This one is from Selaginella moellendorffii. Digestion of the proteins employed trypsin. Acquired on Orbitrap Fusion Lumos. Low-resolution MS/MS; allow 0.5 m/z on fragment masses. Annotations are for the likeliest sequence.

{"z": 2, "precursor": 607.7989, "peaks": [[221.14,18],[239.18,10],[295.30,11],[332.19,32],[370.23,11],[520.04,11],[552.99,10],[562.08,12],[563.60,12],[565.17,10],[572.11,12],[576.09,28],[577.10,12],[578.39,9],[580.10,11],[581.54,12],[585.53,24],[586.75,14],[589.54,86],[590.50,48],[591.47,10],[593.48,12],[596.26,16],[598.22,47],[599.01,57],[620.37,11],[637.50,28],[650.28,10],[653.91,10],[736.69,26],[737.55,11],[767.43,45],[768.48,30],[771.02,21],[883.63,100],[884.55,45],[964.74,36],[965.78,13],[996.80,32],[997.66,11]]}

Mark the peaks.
{"y6": 637.50, "y7": 736.69, "y8": 883.63, "y9": 996.80, "b5": 578.39, "y6-NH3": 620.37, "b3 or y3": 332.19, "p-H2O^2": 599.01, "y7 M+1": 737.55, "y8 M+1": 884.55}

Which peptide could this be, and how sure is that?
1. M[Oxidation]AIFVM[Oxidation]SANAK (very high, 99%)

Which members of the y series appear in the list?
y6, y7, y8 and y9.

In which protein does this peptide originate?
Enoyl reductase (ER) domain-containing protein (SELMODRAFT_99539, D8RRB4), residues 267 to 277.

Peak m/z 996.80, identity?
That peak, m/z 996.80, is y9: the last 9 residues (IFVMSANAK), charge 1+.